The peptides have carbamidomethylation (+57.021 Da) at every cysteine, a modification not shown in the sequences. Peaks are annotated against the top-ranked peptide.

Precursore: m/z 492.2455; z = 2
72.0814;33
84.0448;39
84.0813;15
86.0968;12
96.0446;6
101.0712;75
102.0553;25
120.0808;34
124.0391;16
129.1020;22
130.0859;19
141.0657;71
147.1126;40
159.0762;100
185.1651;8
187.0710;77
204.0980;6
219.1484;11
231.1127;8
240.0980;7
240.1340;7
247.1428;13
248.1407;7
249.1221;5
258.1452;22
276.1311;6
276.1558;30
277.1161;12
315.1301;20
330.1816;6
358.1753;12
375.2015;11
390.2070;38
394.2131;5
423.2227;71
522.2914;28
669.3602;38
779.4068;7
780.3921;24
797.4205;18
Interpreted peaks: 147.1126 = y1 +K, 276.1558 = y2 +E, 423.2227 = y3 +F, 522.2914 = y4 +V, 669.3602 = y5 +F, 797.4205 = y6 +Q, 187.0710 = b2 +GE, 315.1301 = b3 +Q, 129.1020 = y1-18, 130.0859 = y1-17, 258.1452 = y2-18, 779.4068 = y6-18, 780.3921 = y6-17, 390.2070 = y6-18(2+), 159.0762 = a2, 219.1484 = FV-28 internal, 247.1428 = FV internal, 249.1221 = FE-28 internal, 277.1161 = FE internal, 375.2015 = QFV internal, 394.2131 = FVF internal, 72.0814 = imm. V, 84.0448 = imm. E-18, 84.0813 = imm. K-17, 101.0712 = imm. Q, 102.0553 = imm. E, 120.0808 = imm. F
Best match: GEQFVFEK
Posterior probability: 0.99
Modified residues: none; Formula: C46H66N10O14; Calculated monoisotopic mass: 982.4760 Da; Matched intensity: 83%; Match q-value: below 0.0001; Protein: Beta-crystallin B2 (Crybb2, P62696); Position in protein: 69-76; Precursor neutral mass: 982.476 Da

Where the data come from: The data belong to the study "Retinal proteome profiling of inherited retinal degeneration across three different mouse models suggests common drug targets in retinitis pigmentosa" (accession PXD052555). Derived from Mus musculus. Enzyme used for proteolysis: trypsin. The instrument in this experiment was Q Exactive; ions were fragmented by HCD.